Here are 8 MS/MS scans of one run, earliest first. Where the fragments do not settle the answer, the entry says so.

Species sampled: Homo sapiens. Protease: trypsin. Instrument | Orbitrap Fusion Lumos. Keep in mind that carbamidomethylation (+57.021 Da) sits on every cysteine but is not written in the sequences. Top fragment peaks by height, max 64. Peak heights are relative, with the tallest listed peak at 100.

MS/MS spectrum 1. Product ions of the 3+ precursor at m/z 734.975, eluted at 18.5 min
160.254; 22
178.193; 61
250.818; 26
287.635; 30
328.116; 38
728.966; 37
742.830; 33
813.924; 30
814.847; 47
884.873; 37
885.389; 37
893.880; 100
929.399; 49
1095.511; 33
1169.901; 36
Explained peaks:
mz,ion
742.830,y13(2+)
814.847,y15(2+) +GS
893.880,y17(2+) +GT
929.399,y18(2+) +A
884.873,y17-H2O(2+)
328.116,b3-H2O
728.966,prec-H2O(3+)
Proposed peptide: ESEAGTGSSEHEDGEREGSPR (low)

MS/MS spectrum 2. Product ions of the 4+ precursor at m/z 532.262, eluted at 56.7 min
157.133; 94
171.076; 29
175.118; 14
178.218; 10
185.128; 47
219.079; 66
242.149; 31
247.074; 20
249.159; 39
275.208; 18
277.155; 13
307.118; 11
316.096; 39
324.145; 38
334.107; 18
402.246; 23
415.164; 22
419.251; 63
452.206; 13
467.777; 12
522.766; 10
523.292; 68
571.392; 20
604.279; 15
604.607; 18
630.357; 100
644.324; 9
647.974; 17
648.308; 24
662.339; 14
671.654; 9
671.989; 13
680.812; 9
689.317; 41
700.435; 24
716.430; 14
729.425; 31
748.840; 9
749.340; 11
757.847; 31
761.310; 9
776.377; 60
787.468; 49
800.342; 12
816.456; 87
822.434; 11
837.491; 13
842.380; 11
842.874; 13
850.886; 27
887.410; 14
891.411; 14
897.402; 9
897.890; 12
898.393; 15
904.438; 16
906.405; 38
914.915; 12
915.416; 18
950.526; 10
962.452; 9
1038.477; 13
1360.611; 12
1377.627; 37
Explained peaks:
mz,ion
275.208,y2 +KK
662.339,y5 +EEE
776.377,y6 +N
904.438,y7 +Q
1377.627,y11
689.317,y11(2+)
757.847,y12(2+) +H
850.886,y13(2+) +W
914.915,y14(2+) +Q
647.974,y15(3+) +L
671.654,y16(3+) +A
185.128,b2 +LA
644.324,y5-H2O
887.410,y7-NH3
1360.611,y11-NH3
748.840,y12-H2O(2+)
749.340,y12-NH3(2+)
842.380,y13-NH3(2+)
906.405,y14-NH3(2+)
962.452,y15-H2O(2+)
157.133,a2
452.206,int. QWH
648.308,y15(3+) 13C
671.989,y16(3+) 13C
915.416,y14(2+) 13C
Proposed peptide: LALQWHPDNFQNEEEKK (very high)

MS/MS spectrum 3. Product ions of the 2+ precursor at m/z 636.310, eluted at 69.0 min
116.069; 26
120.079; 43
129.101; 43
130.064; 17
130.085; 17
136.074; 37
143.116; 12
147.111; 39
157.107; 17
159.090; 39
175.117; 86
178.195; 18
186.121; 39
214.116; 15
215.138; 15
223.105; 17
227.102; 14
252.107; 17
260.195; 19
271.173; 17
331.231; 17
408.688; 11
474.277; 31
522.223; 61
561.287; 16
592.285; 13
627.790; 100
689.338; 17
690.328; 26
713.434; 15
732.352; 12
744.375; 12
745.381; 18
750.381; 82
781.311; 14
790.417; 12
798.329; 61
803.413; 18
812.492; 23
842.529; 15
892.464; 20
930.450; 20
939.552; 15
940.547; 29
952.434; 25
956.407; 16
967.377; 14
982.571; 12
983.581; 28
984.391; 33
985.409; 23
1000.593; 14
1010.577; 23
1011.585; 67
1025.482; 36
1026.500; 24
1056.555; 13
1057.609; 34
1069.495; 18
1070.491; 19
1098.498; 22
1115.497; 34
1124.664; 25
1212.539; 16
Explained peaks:
mz,ion
175.117,y1 +R
474.277,y3 +WL
750.381,y5 +FE
952.434,y7 +SD
1115.497,y8 +Y
522.223,b4
798.329,b6 +FE
157.107,y1-H2O
271.173,y2-NH3
967.377,b7-NH3
627.790,prec-NH3(2+)
120.079,immonium F
136.074,immonium Y
159.090,immonium W
Proposed peptide: RYSDFEWLR (very high)
Further peaks fit a co-eluting peptide: LRLEVTVQALK (2+, m/z 635.40): y1 147.111, y2 260.195, y3 331.231, b8 939.552, y9 1000.593, b9 1010.577

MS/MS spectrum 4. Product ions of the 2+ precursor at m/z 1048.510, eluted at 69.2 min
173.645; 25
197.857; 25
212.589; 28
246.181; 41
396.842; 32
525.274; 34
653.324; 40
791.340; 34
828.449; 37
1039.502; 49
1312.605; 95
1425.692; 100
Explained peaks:
mz,ion
246.181,y2 +VK
1039.502,y8
1312.605,y10 +SW
1425.692,y11 +I
653.324,b7-H2O
Proposed peptide: ELGSANVISWNHHEFEVK (low)

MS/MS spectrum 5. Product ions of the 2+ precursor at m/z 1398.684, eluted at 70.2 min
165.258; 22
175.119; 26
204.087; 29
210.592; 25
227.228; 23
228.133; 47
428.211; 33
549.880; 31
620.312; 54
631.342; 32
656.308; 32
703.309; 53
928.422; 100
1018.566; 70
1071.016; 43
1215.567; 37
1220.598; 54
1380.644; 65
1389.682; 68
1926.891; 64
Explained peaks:
mz,ion
175.119,y1 +R
631.342,y5
1018.566,y9
1380.644,y12 +CSD
1926.891,y18
1071.016,y20(2+) +TL
1220.598,y23(2+) +AVE
228.133,b2 +NL
428.211,b4 +EA
656.308,b6 +VE
1389.682,prec-H2O(2+)
Proposed peptide: NLEAVETLGSTSTICSDKTGTLTQNR (high)

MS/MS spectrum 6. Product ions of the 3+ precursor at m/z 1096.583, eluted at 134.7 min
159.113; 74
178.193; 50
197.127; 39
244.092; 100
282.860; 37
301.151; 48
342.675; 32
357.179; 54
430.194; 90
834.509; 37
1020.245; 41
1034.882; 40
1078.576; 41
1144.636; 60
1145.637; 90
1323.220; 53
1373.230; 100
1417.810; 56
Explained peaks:
mz,ion
834.509,y7
1078.576,y9 +DE
1144.636,y20(2+)
1373.230,y24(2+)
301.151,b3 +SVN
430.194,b4 +E
159.113,a2
244.092,int. NE
357.179,int. NEL
Proposed peptide: SVNELTDQIFEGPLKAEPLKDEAYVQILK (low)

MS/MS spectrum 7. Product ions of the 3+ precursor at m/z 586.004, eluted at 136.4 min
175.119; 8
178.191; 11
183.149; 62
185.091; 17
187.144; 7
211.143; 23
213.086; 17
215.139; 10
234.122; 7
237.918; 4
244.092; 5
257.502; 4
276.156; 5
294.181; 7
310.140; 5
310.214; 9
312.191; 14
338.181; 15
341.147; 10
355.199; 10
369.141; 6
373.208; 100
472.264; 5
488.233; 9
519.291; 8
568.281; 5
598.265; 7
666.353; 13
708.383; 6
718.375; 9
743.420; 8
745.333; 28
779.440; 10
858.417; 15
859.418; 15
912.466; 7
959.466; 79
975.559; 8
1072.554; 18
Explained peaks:
mz,ion
175.119,y1 +R
519.291,y5
666.353,y6 +F
779.440,y7 +L
975.559,y9 +PV
215.139,b2 +IT
310.214,b3-H2O
187.144,a2
Proposed peptide: ITIIPQDPVLFSGSLR (high)

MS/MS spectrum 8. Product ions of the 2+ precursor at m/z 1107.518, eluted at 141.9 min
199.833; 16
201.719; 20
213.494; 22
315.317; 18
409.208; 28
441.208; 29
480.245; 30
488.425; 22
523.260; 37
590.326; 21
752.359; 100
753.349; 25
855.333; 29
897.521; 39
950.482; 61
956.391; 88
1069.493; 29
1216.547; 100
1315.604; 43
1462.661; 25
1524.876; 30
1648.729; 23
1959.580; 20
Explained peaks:
mz,ion
523.260,y5
855.333,y8 +GCD
956.391,y9 +T
1069.493,y10 +I
1216.547,y11 +F
1315.604,y12 +V
1462.661,y13 +F
409.208,b4
480.245,b5 +A
752.359,b8 +SNA
441.208,int. PASNA
Proposed peptide: [-17.0265]-QSLPASNAFVFITGCDSGFGR (high)